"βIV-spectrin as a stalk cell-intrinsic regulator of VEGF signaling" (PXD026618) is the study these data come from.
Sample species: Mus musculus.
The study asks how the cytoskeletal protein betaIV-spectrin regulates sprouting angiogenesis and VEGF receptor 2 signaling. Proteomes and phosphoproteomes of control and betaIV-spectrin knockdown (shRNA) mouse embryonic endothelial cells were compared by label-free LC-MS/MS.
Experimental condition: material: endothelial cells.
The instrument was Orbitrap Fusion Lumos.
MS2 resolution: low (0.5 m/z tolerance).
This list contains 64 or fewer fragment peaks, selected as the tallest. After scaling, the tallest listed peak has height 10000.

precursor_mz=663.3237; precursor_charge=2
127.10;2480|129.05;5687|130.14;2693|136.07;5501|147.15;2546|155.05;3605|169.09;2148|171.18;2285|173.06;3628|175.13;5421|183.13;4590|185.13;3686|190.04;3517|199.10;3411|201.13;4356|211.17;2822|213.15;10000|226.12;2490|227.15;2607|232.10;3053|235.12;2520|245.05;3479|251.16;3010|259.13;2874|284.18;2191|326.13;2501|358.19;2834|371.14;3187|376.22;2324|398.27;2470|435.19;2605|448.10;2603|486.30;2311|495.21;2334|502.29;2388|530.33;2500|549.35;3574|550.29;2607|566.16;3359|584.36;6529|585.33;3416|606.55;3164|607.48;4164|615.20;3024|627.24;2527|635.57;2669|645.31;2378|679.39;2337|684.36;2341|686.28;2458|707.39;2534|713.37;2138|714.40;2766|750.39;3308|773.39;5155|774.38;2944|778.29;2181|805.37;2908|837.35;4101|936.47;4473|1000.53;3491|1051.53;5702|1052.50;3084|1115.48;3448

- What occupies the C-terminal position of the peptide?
  Arginine (R).

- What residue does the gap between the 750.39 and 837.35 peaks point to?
  The spacing of 86.96 matches serine (S), whose residue mass is 87.03.

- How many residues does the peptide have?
  The peptide is 11 residues long.

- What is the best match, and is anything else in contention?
  1) LPDYSSIDIM(ox)R (99%)

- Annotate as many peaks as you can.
  * 136.07 = immonium Y
* 175.13 = y1+
* 183.13 = a2+
* 837.35 = y7+
* 1000.53 = y8+
* 1115.48 = y9+
* 750.39 = y6+
* 211.17 = b2+
* 550.29 = y4+
* 435.19 = y3+
* 326.13 = b3+
* 645.31 = b6-H2O+ or y5-H2O+

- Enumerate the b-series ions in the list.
  b2 and b3.

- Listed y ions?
  y1, y3, y4, y6, y7, y8 and y9.

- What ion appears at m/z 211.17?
  What appears at m/z 211.17 is b2+, namely the first 2 residues (LP), charge 1+.